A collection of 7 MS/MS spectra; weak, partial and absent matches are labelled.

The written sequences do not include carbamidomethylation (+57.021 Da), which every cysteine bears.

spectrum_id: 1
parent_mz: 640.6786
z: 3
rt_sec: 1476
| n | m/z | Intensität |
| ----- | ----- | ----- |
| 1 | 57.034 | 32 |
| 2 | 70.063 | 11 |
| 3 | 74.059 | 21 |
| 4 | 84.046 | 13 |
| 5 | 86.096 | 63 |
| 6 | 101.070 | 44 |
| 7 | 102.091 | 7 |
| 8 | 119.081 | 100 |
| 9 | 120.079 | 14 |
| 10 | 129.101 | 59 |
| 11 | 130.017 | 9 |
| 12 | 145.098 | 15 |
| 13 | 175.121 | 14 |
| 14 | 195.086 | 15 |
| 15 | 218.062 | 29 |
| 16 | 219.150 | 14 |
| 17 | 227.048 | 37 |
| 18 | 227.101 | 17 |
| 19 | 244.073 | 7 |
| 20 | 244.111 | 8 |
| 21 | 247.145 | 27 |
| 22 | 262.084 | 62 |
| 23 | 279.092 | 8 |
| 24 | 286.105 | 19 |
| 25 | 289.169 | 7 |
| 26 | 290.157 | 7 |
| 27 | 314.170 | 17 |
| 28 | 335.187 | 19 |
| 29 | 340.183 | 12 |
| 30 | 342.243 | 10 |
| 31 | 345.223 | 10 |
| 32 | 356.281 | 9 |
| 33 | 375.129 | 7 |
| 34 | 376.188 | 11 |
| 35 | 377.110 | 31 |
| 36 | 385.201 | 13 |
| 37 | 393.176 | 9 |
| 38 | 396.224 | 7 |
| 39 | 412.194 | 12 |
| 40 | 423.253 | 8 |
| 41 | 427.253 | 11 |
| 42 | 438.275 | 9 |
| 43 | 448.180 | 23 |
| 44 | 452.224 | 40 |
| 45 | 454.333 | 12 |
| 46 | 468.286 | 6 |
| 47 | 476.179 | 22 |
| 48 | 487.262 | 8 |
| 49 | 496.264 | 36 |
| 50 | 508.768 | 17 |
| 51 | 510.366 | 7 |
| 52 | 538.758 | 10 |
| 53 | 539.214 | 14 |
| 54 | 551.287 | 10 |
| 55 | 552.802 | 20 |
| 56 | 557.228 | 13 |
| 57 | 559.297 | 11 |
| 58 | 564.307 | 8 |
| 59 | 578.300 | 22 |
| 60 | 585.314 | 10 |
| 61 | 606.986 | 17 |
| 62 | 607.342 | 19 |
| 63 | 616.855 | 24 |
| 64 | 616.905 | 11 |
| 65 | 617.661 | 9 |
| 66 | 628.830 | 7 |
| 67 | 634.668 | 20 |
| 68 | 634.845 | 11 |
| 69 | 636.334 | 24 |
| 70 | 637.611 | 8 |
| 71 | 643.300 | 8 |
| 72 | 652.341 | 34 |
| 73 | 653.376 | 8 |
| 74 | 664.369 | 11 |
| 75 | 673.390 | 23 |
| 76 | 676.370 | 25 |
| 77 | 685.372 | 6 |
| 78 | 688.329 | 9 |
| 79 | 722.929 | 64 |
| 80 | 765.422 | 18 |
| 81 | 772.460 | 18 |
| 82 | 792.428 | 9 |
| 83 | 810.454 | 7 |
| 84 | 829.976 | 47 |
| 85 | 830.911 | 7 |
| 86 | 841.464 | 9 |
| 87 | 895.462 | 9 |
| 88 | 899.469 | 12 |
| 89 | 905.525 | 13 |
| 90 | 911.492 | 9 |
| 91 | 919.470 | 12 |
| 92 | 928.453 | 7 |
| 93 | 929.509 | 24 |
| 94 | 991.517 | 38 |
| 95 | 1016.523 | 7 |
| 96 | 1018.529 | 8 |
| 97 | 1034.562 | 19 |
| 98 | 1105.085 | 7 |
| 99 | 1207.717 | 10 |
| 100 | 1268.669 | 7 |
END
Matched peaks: 722.929 [y12++]; 86.096 [imm(L/I)]; 262.084 [b2]; 829.976 [y14++]; 452.224 [y3]; 991.517 [y8]; 496.264 [y8++]; 652.341 [y5]; 377.110 [b3]; 676.370 [b12-H2O++]; 616.855 [y10++]; 929.509 [b8]; 673.390 [y11++]; 476.179 [b4]; 578.300 [b10++]; 74.059 [a1]; 634.668 [precursor-H2O+++]; 552.802 [y9++]; 765.422 [y6]; 772.460 [y13++]; 314.170 [int. DVV]; 227.101 [int. PE]; 175.121 [y1]; 557.228 [b5-H2O]; 340.183 [int. LPE]; 454.333 [int. VLKL]; 70.063 [imm(P)]; 634.845 [b11++]; 427.253 [int. DVVL]; 551.287 [y4]; 911.492 [b8-H2O]; 688.329 [b6]; 487.262 [y8-H2O++]; 375.129 [int. CDV]; 244.073 [b2-H2O]; 1268.669 [b11]; 685.372 [b12++]
Plausible peptides:
  TCDVVLKLPELTVYNR [99%]
Calculated monoisotopic mass: 1919.0186 Da; Mass error: -2.4 ppm; Share of listed intensity explained: 47%; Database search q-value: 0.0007

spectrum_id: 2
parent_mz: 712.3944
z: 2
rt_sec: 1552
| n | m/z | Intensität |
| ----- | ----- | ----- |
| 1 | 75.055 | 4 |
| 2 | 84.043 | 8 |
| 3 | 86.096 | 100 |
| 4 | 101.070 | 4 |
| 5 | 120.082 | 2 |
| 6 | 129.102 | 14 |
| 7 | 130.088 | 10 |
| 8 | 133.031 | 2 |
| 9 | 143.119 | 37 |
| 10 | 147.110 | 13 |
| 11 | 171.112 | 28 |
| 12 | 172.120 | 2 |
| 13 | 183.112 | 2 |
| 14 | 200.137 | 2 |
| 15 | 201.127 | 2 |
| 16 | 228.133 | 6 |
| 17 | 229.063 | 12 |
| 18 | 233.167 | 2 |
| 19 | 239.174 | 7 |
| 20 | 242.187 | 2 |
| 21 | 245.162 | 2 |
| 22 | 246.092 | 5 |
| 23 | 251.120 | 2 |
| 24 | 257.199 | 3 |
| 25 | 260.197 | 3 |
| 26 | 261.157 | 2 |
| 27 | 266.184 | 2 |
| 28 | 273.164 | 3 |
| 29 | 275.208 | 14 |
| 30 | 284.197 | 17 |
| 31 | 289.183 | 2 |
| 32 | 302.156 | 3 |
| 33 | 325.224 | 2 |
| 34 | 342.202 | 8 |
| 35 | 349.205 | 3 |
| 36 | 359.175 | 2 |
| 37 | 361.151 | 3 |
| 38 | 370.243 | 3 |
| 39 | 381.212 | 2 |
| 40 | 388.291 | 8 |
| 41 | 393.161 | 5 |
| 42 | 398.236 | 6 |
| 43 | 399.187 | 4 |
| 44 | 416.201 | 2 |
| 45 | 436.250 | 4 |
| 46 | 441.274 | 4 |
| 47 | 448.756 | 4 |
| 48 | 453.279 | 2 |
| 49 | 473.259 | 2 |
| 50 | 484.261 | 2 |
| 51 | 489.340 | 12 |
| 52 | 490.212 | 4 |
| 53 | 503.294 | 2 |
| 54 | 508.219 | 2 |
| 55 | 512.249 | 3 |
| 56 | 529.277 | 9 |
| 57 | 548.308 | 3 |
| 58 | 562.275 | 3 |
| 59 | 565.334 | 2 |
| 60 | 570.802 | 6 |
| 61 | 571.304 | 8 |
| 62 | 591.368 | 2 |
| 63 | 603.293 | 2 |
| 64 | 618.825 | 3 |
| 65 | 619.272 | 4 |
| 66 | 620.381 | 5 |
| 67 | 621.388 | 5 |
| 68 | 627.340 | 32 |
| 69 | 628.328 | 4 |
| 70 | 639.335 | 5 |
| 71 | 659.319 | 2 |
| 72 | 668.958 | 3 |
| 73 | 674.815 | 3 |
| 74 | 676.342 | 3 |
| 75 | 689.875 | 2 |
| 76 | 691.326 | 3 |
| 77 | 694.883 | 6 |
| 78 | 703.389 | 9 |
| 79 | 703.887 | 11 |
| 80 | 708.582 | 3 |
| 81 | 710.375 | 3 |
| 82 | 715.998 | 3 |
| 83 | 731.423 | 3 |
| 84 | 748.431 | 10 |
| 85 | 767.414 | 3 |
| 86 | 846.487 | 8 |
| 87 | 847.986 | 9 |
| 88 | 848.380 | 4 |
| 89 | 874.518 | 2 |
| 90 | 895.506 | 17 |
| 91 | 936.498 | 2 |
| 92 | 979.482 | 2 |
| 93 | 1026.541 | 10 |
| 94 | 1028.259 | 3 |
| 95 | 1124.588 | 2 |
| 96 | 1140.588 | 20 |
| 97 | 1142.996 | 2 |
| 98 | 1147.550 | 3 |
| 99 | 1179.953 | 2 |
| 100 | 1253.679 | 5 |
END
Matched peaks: 86.096 [imm(L/I)]; 143.119 [a2]; 627.340 [y10++]; 171.112 [b2]; 1140.588 [y9]; 284.197 [b3]; 895.506 [y7]; 275.208 [y2]; 129.102 [y1-H2O]; 147.110 [y1]; 489.340 [y4]; 703.887 [precursor-NH3++]; 130.088 [y1-NH3]; 1026.541 [y8]; 748.431 [y6]; 529.277 [b5]; 703.389 [precursor-H2O++]; 571.304 [y9++ 13C]; 388.291 [y3]; 84.043 [imm(Q-NH3)]; 570.802 [y9++]; 228.133 [int. LN]; 398.236 [b4]; 1253.679 [y10]; 246.092 [int. NM]; 393.161 [int. NMF]; 639.335 [b11++]; 620.381 [y5]; 101.070 [imm(Q)]; 731.423 [y6-NH3]; 257.199 [y2-H2O]; 361.151 [int. QMT]; 562.275 [y9-NH3++]; 512.249 [b5-NH3]; 676.342 [b6]; 618.825 [y10-NH3++]; 370.243 [a4]; 508.219 [int. FQMT]; 659.319 [b6-NH3]; 200.137 [int. LN-CO]; 381.212 [b4-NH3]; 266.184 [b3-H2O]; 359.175 [int. LNM]; 120.082 [imm(F)]; 242.187 [int. IK]
Plausible peptides:
  GILNMFQMTIKK [99%]
Calculated monoisotopic mass: 1422.7727 Da; Mass error: +1.1 ppm; Share of listed intensity explained: 72%; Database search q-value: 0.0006

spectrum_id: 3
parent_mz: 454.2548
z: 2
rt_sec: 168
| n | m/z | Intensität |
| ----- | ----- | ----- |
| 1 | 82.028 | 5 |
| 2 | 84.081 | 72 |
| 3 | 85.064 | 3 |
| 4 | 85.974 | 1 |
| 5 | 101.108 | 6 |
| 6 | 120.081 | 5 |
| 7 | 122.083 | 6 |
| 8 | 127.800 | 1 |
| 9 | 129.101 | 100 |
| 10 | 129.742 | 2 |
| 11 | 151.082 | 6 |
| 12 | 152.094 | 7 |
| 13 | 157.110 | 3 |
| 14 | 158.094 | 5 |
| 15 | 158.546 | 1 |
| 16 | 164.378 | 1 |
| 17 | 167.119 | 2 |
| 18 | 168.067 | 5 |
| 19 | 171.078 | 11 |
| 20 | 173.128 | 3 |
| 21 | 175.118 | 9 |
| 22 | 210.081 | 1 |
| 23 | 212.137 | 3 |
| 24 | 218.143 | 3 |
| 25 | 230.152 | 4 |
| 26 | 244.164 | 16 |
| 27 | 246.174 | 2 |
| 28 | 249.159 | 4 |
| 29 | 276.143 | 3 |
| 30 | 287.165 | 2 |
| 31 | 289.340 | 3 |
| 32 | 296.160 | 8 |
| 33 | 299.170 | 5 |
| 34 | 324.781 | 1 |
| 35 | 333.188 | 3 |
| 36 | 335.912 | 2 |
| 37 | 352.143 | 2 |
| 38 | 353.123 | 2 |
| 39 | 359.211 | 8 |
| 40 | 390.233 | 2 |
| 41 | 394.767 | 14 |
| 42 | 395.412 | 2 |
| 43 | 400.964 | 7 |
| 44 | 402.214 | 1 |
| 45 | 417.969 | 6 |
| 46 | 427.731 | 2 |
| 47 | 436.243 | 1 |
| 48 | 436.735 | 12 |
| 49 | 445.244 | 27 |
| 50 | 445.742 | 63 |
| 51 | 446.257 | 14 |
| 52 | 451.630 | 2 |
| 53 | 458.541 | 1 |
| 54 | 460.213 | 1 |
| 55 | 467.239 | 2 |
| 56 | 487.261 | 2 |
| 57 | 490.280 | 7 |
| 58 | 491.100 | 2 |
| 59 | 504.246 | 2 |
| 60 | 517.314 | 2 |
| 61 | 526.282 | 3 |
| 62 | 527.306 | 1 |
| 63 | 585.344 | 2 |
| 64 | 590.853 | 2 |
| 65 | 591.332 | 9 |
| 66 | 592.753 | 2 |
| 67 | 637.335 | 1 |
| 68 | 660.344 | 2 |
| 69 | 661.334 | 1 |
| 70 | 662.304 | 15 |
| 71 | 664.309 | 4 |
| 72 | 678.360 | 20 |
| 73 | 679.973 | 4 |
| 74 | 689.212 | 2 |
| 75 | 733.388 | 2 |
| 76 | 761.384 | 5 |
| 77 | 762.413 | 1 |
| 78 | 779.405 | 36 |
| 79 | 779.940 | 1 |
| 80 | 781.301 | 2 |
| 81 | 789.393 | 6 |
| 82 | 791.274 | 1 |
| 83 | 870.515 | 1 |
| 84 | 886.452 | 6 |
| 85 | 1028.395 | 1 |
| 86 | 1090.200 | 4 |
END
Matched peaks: 84.081 [imm(K-NH3)]; 445.742 [precursor-NH3++]; 779.405 [y7]; 445.244 [precursor-H2O++]; 678.360 [y6]; 175.118 [y1]; 591.332 [y5]; 490.280 [y4]; 101.108 [a1]; 158.094 [y1-NH3]; 299.170 [b3-H2O]; 761.384 [y7-H2O]; 230.152 [b2]; 157.110 [y1-H2O]; 212.137 [b2-H2O]; 733.388 [b7]; 660.344 [y6-H2O]; 287.165 [y5-H2O++]; 402.214 [y3-NH3]; 661.334 [y6-NH3]
Plausible peptides:
  KTSTALMR [99%]
Calculated monoisotopic mass: 906.4957 Da; Mass error: -0.7 ppm; Share of listed intensity explained: 45%; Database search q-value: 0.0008

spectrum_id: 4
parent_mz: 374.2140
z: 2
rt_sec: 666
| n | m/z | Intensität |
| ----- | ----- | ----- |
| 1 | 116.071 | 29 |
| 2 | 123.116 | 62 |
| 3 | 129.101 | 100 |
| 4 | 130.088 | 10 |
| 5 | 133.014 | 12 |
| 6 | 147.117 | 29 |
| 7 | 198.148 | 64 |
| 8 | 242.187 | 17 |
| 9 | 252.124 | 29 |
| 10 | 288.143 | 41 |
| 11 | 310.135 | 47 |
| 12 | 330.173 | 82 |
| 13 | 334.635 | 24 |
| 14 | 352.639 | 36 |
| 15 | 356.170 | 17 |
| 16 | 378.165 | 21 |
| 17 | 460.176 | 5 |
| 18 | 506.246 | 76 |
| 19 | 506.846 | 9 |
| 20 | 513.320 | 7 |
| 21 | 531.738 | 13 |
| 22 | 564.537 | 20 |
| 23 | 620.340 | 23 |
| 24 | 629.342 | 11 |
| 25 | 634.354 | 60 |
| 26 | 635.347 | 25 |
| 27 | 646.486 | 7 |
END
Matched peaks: 129.101 [y1-H2O]; 506.246 [y5]; 242.187 [b2]; 130.088 [y1-NH3]
Plausible peptides:
  KLGMGNK [60%]

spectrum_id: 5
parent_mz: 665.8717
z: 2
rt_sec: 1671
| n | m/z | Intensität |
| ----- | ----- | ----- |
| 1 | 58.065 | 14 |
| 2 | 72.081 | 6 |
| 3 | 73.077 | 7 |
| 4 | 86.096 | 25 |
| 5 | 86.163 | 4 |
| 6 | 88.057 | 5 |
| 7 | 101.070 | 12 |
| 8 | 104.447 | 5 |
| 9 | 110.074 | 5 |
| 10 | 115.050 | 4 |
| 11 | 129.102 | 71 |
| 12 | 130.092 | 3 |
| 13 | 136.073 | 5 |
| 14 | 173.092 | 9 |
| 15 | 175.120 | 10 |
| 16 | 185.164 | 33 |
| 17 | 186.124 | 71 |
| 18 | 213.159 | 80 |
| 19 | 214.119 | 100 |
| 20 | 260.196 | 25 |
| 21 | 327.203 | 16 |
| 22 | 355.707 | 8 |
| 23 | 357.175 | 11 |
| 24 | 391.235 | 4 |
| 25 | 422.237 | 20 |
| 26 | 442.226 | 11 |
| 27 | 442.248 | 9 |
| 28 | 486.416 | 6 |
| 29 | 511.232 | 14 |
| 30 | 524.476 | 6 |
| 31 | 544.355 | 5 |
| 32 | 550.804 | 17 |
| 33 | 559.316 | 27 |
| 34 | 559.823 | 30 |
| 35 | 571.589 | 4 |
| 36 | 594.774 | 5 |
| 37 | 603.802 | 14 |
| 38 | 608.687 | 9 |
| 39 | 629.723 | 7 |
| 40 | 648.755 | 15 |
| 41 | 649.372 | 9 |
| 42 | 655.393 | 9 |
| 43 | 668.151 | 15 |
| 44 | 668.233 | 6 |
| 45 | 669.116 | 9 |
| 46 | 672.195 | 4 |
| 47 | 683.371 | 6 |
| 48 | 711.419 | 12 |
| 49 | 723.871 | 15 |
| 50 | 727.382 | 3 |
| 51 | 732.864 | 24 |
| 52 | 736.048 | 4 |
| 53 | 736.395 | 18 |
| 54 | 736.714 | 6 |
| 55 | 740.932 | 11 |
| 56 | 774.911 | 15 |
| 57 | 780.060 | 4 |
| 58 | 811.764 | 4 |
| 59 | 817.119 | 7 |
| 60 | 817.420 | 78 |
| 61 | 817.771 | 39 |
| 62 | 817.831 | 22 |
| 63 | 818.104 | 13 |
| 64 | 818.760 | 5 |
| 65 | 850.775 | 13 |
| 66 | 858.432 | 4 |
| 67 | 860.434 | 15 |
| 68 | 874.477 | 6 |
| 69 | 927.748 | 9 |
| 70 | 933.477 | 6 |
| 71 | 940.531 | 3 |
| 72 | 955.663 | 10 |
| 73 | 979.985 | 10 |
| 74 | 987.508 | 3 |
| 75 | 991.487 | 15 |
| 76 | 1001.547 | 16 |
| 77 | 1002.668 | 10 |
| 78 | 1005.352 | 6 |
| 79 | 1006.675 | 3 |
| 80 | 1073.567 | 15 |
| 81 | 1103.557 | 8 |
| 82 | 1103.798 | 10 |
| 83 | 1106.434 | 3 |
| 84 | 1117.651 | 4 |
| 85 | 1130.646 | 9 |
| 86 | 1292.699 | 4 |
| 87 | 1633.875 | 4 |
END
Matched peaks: 214.119 [b2]; 129.102 [y1-H2O]; 186.124 [a2]; 559.823 [y9++ 13C]; 559.316 [y9++]; 260.196 [y2]; 86.096 [imm(L/I)]; 550.804 [y9-NH3++]; 327.203 [b3]; 101.070 [imm(Q)]; 357.175 [int. LDQ]; 442.226 [b4]; 72.081 [imm(V)]; 683.371 [b6]; 391.235 [y3]; 987.508 [y8-NH3]
Plausible peptides:
  NVLDQIKEMLK [98%]
Calculated monoisotopic mass: 1329.7326 Da; Mass error: -2.8 ppm; Share of listed intensity explained: 35%; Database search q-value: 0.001

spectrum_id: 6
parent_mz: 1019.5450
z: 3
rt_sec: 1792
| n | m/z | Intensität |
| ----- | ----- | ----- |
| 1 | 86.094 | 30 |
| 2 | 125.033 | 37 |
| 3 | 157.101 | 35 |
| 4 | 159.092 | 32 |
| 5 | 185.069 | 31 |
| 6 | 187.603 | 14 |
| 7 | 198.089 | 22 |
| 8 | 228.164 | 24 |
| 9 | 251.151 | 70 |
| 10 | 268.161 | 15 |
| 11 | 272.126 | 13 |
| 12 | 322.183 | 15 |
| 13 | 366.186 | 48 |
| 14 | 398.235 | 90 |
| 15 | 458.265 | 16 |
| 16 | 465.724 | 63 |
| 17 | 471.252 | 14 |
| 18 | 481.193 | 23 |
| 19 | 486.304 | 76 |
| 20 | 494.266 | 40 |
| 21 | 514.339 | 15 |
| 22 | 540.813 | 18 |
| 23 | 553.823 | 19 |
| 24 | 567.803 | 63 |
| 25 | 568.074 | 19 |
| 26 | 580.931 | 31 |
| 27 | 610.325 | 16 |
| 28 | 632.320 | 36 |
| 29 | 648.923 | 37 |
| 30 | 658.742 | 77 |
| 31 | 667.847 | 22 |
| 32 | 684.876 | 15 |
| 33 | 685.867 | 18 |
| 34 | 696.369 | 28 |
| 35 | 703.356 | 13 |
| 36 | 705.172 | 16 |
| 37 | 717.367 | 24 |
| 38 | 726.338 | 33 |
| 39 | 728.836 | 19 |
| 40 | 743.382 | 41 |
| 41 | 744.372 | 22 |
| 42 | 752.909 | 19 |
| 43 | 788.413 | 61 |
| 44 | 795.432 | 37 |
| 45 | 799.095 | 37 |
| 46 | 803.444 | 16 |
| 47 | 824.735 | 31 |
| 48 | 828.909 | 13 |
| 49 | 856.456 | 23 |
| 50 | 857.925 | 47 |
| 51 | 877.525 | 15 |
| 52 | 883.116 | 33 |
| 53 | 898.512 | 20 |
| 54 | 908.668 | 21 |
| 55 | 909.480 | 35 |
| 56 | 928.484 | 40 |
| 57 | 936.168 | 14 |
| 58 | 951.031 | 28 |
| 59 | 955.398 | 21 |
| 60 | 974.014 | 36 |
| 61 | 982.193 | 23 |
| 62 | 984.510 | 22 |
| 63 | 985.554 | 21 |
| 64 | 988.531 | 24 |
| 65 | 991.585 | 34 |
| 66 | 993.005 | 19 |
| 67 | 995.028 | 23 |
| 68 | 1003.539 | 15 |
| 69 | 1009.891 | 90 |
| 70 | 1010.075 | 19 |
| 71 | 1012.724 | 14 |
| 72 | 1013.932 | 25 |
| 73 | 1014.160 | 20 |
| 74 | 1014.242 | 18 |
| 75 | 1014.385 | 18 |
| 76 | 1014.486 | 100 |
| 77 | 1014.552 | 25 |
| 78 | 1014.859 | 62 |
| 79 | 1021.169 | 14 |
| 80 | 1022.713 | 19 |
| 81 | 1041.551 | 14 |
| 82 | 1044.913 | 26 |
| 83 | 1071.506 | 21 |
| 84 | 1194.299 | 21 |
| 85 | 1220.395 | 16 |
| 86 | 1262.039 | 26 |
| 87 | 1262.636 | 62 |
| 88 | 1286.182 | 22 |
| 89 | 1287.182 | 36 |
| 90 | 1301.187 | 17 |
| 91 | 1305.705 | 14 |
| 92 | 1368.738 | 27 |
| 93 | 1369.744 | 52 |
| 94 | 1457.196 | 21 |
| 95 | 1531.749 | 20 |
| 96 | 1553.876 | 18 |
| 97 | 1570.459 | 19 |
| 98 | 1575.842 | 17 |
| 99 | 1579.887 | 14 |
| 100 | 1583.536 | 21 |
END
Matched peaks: 486.304 [y4]; 251.151 [b2]; 567.803 [b9++]; 788.413 [b14++]; 494.266 [b4]; 632.320 [b10++]; 159.092 [imm(W)]; 86.094 [imm(L/I)]; 1368.738 [y12]; 744.372 [b13-NH3++]; 1286.182 [b23++]; 667.847 [b11++]; 985.554 [b18++]; 752.909 [b13++]; 1575.842 [b14]; 803.444 [y7]; 684.876 [y12++]; 936.168 [y25+++]; 272.126 [int. EAA]; 703.356 [b12++]
Plausible peptides:
  IHDKNLNIWEAAVALPLAFHSVMPNKK [90%]
Calculated monoisotopic mass: 3055.6430 Da; Mass error: -9.7 ppm; Share of listed intensity explained: 22%; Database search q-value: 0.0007

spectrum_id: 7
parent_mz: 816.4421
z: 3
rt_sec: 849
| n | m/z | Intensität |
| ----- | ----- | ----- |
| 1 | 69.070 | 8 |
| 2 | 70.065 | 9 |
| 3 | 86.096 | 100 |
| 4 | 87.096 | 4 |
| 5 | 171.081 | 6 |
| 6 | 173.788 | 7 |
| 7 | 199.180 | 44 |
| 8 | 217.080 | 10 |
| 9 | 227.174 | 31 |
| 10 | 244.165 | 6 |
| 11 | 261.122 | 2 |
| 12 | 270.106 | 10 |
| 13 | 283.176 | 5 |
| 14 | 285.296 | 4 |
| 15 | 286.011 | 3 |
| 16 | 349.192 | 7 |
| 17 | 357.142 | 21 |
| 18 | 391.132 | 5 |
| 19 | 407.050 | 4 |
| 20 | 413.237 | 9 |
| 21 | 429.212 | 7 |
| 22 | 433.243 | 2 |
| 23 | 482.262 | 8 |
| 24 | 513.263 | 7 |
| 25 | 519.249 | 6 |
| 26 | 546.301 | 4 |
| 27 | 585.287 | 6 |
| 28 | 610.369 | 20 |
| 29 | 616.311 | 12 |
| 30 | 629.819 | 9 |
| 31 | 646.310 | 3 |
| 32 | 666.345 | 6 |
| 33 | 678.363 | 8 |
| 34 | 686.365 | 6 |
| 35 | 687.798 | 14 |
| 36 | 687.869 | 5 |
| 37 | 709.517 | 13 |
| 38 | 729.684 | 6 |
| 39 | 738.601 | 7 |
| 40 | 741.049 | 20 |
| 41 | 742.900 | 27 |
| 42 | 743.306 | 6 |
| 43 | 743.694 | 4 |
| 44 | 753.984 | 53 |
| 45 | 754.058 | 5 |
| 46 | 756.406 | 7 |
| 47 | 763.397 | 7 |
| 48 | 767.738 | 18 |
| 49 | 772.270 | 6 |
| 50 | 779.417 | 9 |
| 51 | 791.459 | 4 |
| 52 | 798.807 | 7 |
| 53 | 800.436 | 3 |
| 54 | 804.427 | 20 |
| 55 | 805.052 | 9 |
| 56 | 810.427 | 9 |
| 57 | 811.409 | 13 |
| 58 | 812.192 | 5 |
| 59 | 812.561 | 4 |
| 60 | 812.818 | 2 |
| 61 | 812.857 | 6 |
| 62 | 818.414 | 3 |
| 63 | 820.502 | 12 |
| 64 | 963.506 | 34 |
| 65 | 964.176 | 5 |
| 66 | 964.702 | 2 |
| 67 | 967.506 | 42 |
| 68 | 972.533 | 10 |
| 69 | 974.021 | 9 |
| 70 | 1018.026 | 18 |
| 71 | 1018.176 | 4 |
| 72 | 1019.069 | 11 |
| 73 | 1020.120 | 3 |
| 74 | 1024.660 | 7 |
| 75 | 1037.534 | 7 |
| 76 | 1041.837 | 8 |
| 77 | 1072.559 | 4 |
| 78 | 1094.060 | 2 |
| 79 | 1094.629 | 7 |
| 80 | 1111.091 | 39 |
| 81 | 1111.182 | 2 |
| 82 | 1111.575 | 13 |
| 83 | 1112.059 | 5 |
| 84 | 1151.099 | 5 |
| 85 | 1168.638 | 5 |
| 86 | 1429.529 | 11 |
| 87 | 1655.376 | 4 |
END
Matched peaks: 86.096 [imm(L/I)]; 199.180 [a2]; 967.506 [y17++]; 1111.091 [y20++]; 963.506 [y8]; 227.174 [b2]; 742.900 [b14++]; 741.049 [y20+++]; 1018.026 [y18++]; 810.427 [precursor-H2O+++]; 70.065 [imm(P)]; 413.237 [b4]; 779.417 [y6]; 482.262 [y8++]; 1037.534 [b19++]; 666.345 [y5]; 283.176 [int. GPK]; 1151.099 [b21++]; 546.301 [y9++]
Plausible peptides:
  IIDATSSGPKEEKKPSLYENIK [90%]
Calculated monoisotopic mass: 2446.2955 Da; Mass error: +3.7 ppm; Share of listed intensity explained: 44%; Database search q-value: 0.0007

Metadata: Proteolysis was carried out with trypsin. Method used for fragmentation: CID.